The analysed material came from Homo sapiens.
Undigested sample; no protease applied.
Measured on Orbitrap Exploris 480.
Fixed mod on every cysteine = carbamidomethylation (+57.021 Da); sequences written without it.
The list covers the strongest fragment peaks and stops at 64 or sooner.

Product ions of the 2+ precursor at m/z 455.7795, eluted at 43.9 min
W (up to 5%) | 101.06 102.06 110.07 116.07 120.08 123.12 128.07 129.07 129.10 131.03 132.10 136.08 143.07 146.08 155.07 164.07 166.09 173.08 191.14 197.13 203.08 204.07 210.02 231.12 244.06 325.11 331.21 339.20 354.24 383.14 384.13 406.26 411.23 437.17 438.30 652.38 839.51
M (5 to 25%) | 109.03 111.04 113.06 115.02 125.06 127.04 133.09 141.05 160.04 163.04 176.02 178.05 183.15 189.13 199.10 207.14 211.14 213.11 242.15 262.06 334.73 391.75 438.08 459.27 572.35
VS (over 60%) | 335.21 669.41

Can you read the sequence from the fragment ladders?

Neutral precursor mass: 909.544 Da, from m/z 455.7795 at charge 2+.

y series | from C-terminus | start H2O + H+ (19.018):
y ion 331.21: +312.19 = a mass that would fit R + R
y ion 459.27: +128.06 = Q
y ion 572.35: +113.08 = L/I
y ion 669.41: +97.06 = P
y ion 839.51: +170.10 = maybe A + V, or G + L/I; order not shown
From the final y ion to the whole peptide (MH+): 71.04 = A

Here is the b series, read from the N-terminus and starting from a proton (1.007):
b ion 129.07: +128.06 = maybe Q, or A + G; order not shown
b ion 242.15: +113.08 = L/I
b ion 339.20: +97.05 = P

Given the precursor mass, the b ion at 129.07 and the y ion at 839.51 break bonds that are 57.02 apart: G

Reading, N- to C-terminus: AGLPLQ{312.19} (unresolved stretches are given as masses). Any L could be I.

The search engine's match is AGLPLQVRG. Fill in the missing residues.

Gap 312.19 -> VRG (312.191)
Its calculated mass is 909.540 Da, and the precursor gives 909.544.

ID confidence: very strong
Ions assigned: 129.07 b(2); 183.15 internal-LP-CO; 211.14 internal-LP; 242.15 b(3); 331.21 y(3); 335.21 y(6)++; 339.20 b(4); 391.75 y(7)++; 459.27 y(4); 572.35 y(5); 652.38 y(6)-NH3; 669.41 y(6); 839.51 y(8)